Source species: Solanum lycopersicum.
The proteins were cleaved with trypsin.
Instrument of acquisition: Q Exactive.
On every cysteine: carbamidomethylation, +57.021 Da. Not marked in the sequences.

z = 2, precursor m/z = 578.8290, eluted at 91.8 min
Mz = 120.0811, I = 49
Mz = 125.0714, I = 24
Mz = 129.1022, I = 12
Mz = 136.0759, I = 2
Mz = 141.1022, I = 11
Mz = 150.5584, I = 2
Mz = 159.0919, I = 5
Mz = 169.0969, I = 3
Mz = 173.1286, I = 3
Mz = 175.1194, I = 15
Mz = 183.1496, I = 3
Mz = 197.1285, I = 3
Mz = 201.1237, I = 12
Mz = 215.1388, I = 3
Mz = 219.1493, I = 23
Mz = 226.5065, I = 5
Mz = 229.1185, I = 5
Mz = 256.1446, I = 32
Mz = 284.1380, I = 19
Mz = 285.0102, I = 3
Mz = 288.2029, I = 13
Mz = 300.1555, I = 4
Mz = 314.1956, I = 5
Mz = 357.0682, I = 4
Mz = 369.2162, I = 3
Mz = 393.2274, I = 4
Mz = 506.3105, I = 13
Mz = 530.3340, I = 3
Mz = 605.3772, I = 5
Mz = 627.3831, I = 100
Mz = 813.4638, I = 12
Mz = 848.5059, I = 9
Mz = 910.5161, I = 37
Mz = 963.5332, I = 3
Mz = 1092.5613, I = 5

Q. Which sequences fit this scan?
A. FVPWPIEIR, probability 0.99

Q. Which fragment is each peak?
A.
627.3831,y5
120.0811,imm F
910.5161,y7
256.1446,int. PW-28
219.1493,a2
284.1380,int. PW
175.1194,y1
288.2029,y2
813.4638,y6
159.0919,imm W
314.1956,y5(2+)
530.3340,y4
197.1285,int. VP